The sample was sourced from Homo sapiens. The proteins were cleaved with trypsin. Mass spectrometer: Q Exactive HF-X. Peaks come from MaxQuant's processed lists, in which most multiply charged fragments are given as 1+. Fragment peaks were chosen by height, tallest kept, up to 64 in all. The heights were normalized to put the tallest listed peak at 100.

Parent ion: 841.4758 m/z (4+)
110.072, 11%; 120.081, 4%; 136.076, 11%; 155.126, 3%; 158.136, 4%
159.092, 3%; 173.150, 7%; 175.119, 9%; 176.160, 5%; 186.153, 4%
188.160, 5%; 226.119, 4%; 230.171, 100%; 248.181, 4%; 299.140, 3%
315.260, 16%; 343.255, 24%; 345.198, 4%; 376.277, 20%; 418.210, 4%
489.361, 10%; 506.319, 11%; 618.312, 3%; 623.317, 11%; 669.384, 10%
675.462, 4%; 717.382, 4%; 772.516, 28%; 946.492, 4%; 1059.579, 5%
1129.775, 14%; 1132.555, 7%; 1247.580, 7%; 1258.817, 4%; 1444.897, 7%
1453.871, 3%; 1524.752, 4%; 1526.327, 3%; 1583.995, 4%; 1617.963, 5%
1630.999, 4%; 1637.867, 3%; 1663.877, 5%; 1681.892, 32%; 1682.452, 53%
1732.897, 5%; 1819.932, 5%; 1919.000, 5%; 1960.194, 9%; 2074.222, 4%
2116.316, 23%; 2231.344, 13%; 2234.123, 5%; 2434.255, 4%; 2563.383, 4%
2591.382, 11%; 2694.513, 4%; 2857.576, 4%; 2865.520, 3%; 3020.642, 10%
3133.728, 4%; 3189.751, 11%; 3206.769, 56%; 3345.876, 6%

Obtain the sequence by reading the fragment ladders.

At charge 4+, a precursor m/z of 841.4758 gives a neutral mass of 3361.874 Da.

Reading from the C-terminal end, the y series starts at water plus a proton (19.018):
y1 376.277: +357.259 = K(+229.16)
y2 489.361: +113.084 = L/I
y4 675.462: +186.101 = a gap consistent with S + V
y5 772.516: +97.054 = P
y6 1129.775: +357.259 = K(+229.16)
y7 1258.817: +129.042 = E
y8 1444.897: +186.080 = W
y10 1630.999: +186.102 = a gap consistent with S + V
y12 2116.316: +485.317 = a gap consistent with K(+229.16) + Q
y13 2231.344: +115.028 = D
y 2694.513: +463.169 = an unassigned stretch
y 2857.576: +163.063 = Y
y 3020.642: +163.066 = Y
Remaining mass between the last y ion and MH+: 342.24 = L/I with the terminal +229.16

b ladder from the N-terminus, baseline proton = 1.007:
b1 343.255: +342.248 = L/I with the terminal +229.16
b2 506.319: +163.064 = Y
b3 669.384: +163.065 = Y
b5 946.492: +277.108 = a gap consistent with N + Y
b 1132.555: +186.063 = a gap consistent with W, or A + D, or E + G
b 1247.580: +115.025 = D
b 1732.897: +485.317 = a gap consistent with K(+229.16) + Q
b 1819.932: +87.035 = S
b 1919.000: +99.068 = V
b 2234.123: +315.123 = a gap consistent with E + W
b 2591.382: +357.259 = K(+229.16)

Partial sequence: [TMT6plex]-LYY{277.108}{186.063}D{485.317}SVWEK[TMT6plex]P{186.101}LK[TMT6plex]. I and L are not distinguished.

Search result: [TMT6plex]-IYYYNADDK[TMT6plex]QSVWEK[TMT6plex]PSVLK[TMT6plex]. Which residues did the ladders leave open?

277.108 = YN (calculated 277.106)
186.063 = AD (calculated 186.064)
485.317 = K[TMT6plex]Q (calculated 485.316)
186.101 = SV (calculated 186.100)
The peptide's calculated mass is 3361.873 Da.

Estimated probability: 99%
Fragment assignments:
230.171 cleaved tag
772.516 y5
343.255 b1
2116.316 y12
376.277 y1
315.260 a1
1129.775 y6
2231.344 y13
136.076 Y immonium
506.319 b2
2591.382 b15
3020.642 y19
669.384 b3
489.361 y2
1444.897 y8
1247.580 b8
1132.555 b7
2234.123 b14
1732.897 b10
1919.000 b12
1819.932 b11
1630.999 y10
946.492 b5
2563.383 a15
1258.817 y7
675.462 y4
2857.576 y18
2694.513 y17
159.092 W immonium